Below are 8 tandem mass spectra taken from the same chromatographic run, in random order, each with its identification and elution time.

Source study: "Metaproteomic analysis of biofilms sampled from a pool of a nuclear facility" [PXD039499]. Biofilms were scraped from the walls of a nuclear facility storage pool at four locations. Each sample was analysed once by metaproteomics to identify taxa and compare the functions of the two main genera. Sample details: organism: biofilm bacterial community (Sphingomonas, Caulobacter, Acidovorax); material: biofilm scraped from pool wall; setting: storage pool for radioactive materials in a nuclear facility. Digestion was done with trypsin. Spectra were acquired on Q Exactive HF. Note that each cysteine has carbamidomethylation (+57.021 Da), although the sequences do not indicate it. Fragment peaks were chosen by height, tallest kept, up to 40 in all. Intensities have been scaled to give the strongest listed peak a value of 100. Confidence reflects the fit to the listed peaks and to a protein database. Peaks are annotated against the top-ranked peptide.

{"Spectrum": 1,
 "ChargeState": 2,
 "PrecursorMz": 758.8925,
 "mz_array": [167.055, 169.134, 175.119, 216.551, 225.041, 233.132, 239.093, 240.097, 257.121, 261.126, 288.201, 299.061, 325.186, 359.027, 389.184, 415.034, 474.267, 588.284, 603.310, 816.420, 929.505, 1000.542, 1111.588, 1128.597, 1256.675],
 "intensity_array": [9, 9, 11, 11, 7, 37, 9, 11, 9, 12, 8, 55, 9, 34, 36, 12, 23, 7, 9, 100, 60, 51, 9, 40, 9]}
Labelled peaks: 175.12 = y1, 233.13 = a2, 261.13 = b2, 288.20 = y2, 325.19 = b3-CH4SO, 389.18 = b3, 474.27 = y4, 588.28 = b5, 603.31 = y5, 816.42 = y8, 929.51 = y9, 1000.54 = y10, 1128.60 = y11
Possible identities:
1. M(+15.99)LQQAIGGVEGEIR	0.99
Elution time: 39.8 minutes

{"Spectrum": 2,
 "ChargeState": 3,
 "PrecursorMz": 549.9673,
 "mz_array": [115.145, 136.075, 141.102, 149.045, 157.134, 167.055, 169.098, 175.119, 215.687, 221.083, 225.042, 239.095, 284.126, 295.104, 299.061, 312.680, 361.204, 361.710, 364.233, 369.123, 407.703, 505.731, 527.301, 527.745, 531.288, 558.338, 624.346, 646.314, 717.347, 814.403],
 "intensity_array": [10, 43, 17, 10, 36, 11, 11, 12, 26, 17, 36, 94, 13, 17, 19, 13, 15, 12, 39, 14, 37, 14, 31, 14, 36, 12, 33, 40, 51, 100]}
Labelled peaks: 136.08 = immonium Y, 141.10 = internal-PA-CO, 169.10 = internal-PA, 175.12 = y1, 284.13 = internal-PAD, 312.68 = b5^2+, 361.20 = b6^2+, 364.23 = b3, 407.70 = y8^2+, 527.30 = b4, 531.29 = y5, 624.35 = b5, 646.31 = y6, 717.35 = y7, 814.40 = y8
Possible identities:
1. LLHYPPIPADAEGVR	0.99
Elution time: 40.7 minutes

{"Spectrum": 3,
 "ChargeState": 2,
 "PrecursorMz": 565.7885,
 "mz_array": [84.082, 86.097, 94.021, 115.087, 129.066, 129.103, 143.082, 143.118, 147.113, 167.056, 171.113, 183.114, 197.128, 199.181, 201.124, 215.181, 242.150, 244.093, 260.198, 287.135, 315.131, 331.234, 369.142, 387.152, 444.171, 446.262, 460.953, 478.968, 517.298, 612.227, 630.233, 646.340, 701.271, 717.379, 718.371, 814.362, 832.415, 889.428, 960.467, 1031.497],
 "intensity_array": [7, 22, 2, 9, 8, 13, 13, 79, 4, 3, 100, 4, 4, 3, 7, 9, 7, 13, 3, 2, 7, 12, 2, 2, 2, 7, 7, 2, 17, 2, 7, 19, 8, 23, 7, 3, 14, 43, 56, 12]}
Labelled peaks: 84.08 = immonium K-NH3, 86.10 = immonium L/I, 115.09 = internal-AA-CO, 129.07 = internal-AG, 129.10 = y1-H2O, 143.08 = internal-AA, 143.12 = a2, 147.11 = y1, 171.11 = b2, 242.15 = b3, 244.09 = internal-AGD, 260.20 = y2, 315.13 = internal-AAGD, 331.23 = y3, 387.15 = internal-DAEA, 446.26 = y4, 517.30 = y5, 646.34 = y6, 717.38 = y7, 832.42 = y8, 889.43 = y9, 960.47 = y10, 1031.50 = y11
Possible identities:
1. VAAGDAEADALK	0.99
Elution time: 23.9 minutes

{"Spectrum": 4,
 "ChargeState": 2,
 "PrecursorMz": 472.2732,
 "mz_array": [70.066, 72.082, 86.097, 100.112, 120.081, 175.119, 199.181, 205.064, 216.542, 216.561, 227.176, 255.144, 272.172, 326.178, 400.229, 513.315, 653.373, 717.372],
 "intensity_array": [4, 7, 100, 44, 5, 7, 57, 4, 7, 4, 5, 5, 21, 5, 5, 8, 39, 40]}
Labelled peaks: 70.07 = immonium P, 86.10 = immonium L/I, 175.12 = y1, 199.18 = a2, 205.06 = internal-GM(+15.99), 227.18 = b2, 255.14 = y2-NH3, 272.17 = y2, 400.23 = y3, 513.32 = y4, 653.37 = y6-CH4SO, 717.37 = y6
Possible identities:
1. LLGM(+15.99)LQPR	0.99
Elution time: 31.9 minutes

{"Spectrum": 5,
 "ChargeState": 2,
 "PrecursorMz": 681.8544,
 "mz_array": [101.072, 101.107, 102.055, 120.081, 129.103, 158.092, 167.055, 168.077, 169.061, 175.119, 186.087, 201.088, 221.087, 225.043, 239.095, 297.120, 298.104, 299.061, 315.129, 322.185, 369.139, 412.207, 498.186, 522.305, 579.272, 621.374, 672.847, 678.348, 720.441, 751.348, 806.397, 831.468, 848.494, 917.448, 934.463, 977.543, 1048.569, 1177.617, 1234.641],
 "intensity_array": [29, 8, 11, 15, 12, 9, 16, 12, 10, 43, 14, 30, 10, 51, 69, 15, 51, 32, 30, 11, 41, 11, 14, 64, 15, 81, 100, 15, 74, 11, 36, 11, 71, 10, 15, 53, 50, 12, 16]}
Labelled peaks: 101.07 = a1, 102.06 = immonium E, 120.08 = immonium F, 158.09 = a2, 168.08 = b2-H2O, 169.06 = b2-NH3, 175.12 = y1, 186.09 = b2, 201.09 = internal-EA, 297.12 = b3-H2O, 298.10 = b3-NH3, 315.13 = b3, 322.19 = y2, 369.14 = b4-NH3, 498.19 = b5-NH3, 522.31 = y4, 621.37 = y5, 672.85 = parent-H2O^2+, 720.44 = y6, 831.47 = y7-NH3, 848.49 = y7, 977.54 = y8, 1048.57 = y9, 1177.62 = y10, 1234.64 = y11
Possible identities:
1. QGEAEQVVSLFR	0.99
Elution time: 52.8 minutes

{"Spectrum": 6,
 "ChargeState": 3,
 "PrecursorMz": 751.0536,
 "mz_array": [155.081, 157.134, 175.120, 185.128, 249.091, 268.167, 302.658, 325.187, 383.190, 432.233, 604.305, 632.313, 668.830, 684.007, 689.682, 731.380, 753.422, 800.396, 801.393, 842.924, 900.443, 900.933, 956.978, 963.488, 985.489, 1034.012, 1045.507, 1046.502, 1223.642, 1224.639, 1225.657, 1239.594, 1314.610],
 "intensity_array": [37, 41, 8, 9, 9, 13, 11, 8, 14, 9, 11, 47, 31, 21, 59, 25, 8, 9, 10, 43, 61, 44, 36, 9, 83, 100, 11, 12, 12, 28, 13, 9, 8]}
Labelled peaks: 155.08 = internal-PG, 157.13 = a2, 175.12 = y1, 185.13 = b2, 268.17 = internal-IPG, 383.19 = internal-PGLD, 432.23 = y3, 632.31 = y5, 689.68 = y19^3+, 731.38 = y6, 842.92 = y15^2+, 900.44 = y16^2+, 956.98 = y17^2+, 985.49 = y18^2+, 1034.01 = y19^2+, 1045.51 = y9, 1046.50 = y9 iso1, 1314.61 = y12
Possible identities:
1. AIPGLDTIRPGDANEVAEAWR	0.99
Elution time: 54.6 minutes

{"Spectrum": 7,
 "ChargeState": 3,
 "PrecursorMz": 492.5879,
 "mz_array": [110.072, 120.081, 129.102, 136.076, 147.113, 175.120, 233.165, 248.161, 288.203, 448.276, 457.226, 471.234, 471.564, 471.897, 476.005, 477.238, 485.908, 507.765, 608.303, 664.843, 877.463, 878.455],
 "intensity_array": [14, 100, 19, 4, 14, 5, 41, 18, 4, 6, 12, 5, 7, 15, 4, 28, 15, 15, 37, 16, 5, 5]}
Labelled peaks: 110.07 = immonium H, 120.08 = immonium F, 129.10 = y1-H2O, 147.11 = y1, 233.17 = a2, 248.16 = y2, 448.28 = y4, 507.77 = y9^2+, 608.30 = y12^2+, 664.84 = y13^2+, 877.46 = y8
Possible identities:
1. FLGGSHDNSISLTK	0.99
Elution time: 31.5 minutes

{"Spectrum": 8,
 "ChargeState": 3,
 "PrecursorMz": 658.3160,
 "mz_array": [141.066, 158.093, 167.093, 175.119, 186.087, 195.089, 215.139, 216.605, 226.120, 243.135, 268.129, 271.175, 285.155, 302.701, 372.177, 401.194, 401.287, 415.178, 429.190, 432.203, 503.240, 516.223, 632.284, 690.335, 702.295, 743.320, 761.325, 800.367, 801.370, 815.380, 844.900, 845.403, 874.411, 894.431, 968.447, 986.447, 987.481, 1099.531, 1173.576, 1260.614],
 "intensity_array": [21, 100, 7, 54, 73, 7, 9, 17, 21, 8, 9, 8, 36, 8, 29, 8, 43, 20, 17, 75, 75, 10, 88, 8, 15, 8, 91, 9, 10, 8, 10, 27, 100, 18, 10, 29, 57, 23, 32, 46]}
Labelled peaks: 158.09 = a2, 167.09 = internal-GH-CO, 175.12 = y1, 186.09 = b2, 195.09 = internal-GH, 215.14 = internal-LE-CO, 216.61 = y3^2+, 243.14 = internal-LE, 268.13 = b3-NH3, 285.16 = b3, 372.18 = internal-LEE, 415.18 = y3-NH3, 429.19 = y7-NH3^2+, 432.20 = y3, 503.24 = y4, 632.28 = y5, 690.34 = y11-H2O^2+, 743.32 = y6-H2O, 761.33 = y6, 800.37 = b8, 844.90 = y14^2+, 874.41 = y7, 894.43 = y15^2+, 968.45 = b9-H2O, 986.45 = b9, 1099.53 = b10, 1173.58 = y9, 1260.61 = y10
Possible identities:
1. NAVSFGHSWILEEAPCR	0.99
Elution time: 47.9 minutes